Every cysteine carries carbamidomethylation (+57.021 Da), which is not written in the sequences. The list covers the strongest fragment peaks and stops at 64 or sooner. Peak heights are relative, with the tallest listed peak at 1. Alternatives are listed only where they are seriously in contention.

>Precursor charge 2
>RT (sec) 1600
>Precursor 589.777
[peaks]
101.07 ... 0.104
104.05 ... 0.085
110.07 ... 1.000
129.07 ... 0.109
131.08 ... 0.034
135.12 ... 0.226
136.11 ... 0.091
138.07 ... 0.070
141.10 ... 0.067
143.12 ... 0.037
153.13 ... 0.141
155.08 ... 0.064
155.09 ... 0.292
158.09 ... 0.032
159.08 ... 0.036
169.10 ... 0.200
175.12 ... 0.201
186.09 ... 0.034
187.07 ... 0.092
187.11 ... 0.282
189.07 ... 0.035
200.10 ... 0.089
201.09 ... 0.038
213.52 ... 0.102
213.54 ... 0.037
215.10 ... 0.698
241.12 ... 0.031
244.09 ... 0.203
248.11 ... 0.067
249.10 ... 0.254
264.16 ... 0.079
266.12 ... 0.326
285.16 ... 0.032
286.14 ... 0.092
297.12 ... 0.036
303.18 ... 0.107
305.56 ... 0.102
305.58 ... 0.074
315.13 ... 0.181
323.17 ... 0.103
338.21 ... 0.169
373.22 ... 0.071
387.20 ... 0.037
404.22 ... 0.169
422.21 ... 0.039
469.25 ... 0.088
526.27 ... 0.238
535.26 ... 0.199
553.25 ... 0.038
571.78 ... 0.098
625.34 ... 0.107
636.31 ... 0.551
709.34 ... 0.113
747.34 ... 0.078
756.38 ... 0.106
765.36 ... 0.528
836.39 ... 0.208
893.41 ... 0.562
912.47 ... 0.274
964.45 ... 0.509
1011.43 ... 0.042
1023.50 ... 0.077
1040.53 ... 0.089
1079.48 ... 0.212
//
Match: VDAGAETMTQR
Est. probability: 99%
PTMs: none
Chemical formula: C46H79N15O19S
Calculated monoisotopic mass: 1177.5397 Da
Share of listed intensity explained: 52%
Bond coverage: 10 of 10
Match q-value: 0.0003
From protein: Adenylate kinase isoenzyme 1 (Ak1, Q9R0Y5)
Position in protein: 118-128
Protein's organism: Mus musculus
Measured neutral mass: 1177.539 Da
Specificity: one end was not made by the enzyme
Stretches of unproven order: none
Fragment assignments: b2 at 215.10; y8 at 893.41; y5 at 636.31; y6 at 765.36; y9 at 964.45; a2 at 187.11; y10 at 1079.48; y7 at 836.39; internal DAG at 244.09; y1 at 175.12; y4 at 535.26; internal DAGA at 315.13; y3 at 404.22; internal AG at 129.07; y2 at 303.18; immonium Q at 101.07; b3 at 286.14; internal DA at 187.07; internal AGA at 200.10; immonium M at 104.05; y6-H2O at 747.34; internal AE at 201.09; y3-NH3 at 387.20; internal DA-CO at 159.08; y1-NH3 at 158.09

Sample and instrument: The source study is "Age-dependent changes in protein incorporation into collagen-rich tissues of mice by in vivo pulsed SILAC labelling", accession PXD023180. The analysed material came from Mus musculus. Sample conditions: treatment: pulsed SILAC heavy lysine diet. The proteins had been digested by trypsin. These are HCD spectra.